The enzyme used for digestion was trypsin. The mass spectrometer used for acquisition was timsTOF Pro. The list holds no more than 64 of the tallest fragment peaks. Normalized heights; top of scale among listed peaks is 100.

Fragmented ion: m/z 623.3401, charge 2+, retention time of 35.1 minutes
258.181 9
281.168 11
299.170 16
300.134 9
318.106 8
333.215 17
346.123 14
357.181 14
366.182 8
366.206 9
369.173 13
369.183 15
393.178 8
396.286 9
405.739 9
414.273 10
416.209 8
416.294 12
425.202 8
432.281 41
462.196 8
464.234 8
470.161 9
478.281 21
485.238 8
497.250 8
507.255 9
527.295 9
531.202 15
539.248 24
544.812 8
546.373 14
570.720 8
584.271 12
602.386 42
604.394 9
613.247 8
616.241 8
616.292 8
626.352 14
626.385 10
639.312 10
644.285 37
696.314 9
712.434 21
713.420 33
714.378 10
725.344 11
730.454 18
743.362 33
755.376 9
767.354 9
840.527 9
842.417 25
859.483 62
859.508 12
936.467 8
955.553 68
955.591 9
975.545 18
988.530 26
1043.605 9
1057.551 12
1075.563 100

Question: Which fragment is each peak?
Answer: 333.215 (y(3) +VSK), 432.281 (y(4) +V), 602.386 (y(6) +GL), 730.454 (y(7) +Q), 859.483 (y(8) +E), 988.530 (y(9) +E), 1075.563 (y(10) +S), 644.285 (b(6)), 414.273 (y(4)-H2O), 712.434 (y(7)-H2O), 713.420 (y(7)-NH3), 1057.551 (y(10)-H2O), 369.173 (b(4)-H2O), 616.292 (a(6)), 299.170 (internal QGL), 346.123 (internal SEE)

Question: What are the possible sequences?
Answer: {"GISEEQGLVVSK": "99%"}

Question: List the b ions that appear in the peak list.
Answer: b6.

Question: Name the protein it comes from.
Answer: Thyroxine-binding globulin (LOC116057271, A0A8D0DH66, Sander lucioperca), residues 353 to 364.

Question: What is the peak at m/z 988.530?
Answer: m/z 988.530 is labelled y(9), which refers to the last 9 residues (EEQGLVVSK), charge 1+.

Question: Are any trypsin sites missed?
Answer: Missed sites: 0.